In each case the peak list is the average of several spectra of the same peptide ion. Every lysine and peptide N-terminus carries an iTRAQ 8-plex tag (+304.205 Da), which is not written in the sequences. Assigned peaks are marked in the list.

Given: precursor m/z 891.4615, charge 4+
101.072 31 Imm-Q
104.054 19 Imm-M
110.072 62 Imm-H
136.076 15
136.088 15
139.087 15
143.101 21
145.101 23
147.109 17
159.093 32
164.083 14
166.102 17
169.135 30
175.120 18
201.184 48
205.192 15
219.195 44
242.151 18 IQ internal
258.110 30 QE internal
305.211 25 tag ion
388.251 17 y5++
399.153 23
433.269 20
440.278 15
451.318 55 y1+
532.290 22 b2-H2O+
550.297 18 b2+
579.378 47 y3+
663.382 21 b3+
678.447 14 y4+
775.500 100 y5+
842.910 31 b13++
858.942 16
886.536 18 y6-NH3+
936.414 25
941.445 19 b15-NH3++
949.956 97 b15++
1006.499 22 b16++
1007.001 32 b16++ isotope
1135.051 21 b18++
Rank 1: MNIINGGEHADNNVDIQEFMIQPVGAK, probability 0.90
PTMs: only the fixed ones
Molecular formula: C140[13C]14H248N42[15N]2O48S2
Share of listed intensity explained: 63%
Organism: Escherichia coli
Stretches of unproven order: M1-N2, I4-N13, V14-D15, Q17-E18, F19-Q22, G25-A26

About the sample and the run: Species of origin: Escherichia coli. Note that fragmentation was by HCD.